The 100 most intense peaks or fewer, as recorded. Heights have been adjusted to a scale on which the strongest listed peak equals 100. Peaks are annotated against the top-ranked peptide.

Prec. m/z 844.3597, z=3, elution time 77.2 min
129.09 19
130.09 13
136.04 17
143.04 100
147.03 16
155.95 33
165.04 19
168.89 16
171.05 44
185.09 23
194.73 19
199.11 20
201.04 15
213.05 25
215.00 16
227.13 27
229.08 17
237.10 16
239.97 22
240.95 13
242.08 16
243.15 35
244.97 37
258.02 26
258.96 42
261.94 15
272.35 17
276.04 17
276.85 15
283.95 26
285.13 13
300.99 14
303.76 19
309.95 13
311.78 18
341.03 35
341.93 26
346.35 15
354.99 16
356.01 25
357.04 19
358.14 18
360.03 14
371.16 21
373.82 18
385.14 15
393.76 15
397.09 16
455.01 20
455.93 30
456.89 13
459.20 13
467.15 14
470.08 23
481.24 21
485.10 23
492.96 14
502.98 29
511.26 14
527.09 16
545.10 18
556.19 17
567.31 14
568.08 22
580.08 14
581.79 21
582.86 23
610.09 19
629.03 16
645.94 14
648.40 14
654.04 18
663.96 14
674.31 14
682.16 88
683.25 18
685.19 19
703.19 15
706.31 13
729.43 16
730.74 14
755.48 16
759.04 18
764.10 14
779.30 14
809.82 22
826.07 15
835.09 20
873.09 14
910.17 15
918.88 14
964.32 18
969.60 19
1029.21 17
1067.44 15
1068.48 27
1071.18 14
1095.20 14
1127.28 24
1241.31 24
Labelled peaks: 155.95 y1 | 213.05 y2 | 341.03 y3 | 455.93 y4 | 682.16 y6 | 171.05 b2 | 283.95 b3 | 143.04 a2 | 683.25 y6 13C
Rank 1: AVLEEDEEVTEEAEM[+15.9949]EPEDKGH
Confidence: 0.90
Modifications: oxidation on M15; Formula: C103H159N25O47S; Source protein: Tubulin beta-1 chain (TUBB1, Q9H4B7); Position in protein: 430-451; Taxon: Homo sapiens; Observed mass: 2530.057 Da

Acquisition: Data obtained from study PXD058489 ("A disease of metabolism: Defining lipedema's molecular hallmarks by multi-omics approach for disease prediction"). The sample derives from Homo sapiens. The sample: run type: fraction series; material: subcutaneous adipose tissue; fraction: gel slice 1. Proteins were digested with trypsin. Run on Orbitrap Fusion Lumos. The fragment scans are low resolution (about ±0.5 m/z).